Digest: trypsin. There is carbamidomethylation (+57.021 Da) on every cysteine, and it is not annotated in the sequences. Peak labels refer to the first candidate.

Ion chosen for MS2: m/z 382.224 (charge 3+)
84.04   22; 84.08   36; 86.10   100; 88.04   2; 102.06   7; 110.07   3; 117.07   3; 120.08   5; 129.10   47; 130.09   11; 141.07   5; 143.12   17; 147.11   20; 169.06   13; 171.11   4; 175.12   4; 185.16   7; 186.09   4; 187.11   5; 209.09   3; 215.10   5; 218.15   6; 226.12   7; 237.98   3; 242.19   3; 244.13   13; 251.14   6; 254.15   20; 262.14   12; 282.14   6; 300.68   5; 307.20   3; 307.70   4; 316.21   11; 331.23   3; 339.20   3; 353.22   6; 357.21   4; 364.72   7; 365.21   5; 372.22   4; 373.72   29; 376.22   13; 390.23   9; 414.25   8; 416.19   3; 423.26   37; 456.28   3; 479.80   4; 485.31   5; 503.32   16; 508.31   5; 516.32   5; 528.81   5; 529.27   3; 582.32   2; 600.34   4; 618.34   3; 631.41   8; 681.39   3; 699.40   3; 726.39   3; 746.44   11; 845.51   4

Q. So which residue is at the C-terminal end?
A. K = lysine.

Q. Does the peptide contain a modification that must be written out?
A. Nope.

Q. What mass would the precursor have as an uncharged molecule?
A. 1143.650 Da = 3 × (m/z − 1.00728).

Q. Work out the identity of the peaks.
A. y1 +K at 147.11; y2 +D at 262.14; y3 +K at 390.23; y4 +I at 503.32; y5 +K at 631.41; y5 2+ at 316.21; y6 +D at 746.44; y6 2+ at 373.72; y7 +V at 845.51; y7 2+ at 423.26; y8 2+ +I at 479.80; y9 2+ +G at 508.31; y1-H2O at 129.10; y1-NH3 at 130.09; y2-H2O at 244.13; y3-H2O at 372.22; y3-NH3 2+ at 187.11; y4-H2O at 485.31; y5-H2O 2+ at 307.20; y5-NH3 2+ at 307.70; y6-H2O 2+ at 364.72; y6-NH3 2+ at 365.21; y7-H2O 2+ at 414.25; b2-H2O at 169.06; b3-H2O at 282.14; a1 at 102.06; precursor-H2O 3+ at 376.22; internal GI-CO at 143.12; internal GI at 171.11; internal VD at 215.10; internal KI at 242.19; internal DKI at 357.21; internal IVDK at 456.28; immonium E-H2O at 84.04; immonium K-NH3 at 84.08; immonium L/I at 86.10; immonium D at 88.04

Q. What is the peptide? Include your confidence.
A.
1) EGIVDKIKDK, probability 0.99

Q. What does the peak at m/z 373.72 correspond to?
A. The peak at m/z 373.72 belongs to y6 2+, i.e. the last 6 residues (DKIKDK), charge 2+.

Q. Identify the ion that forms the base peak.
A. The annotation at m/z 86.10 is immonium L/I, which stands for the immonium ion of leucine or isoleucine.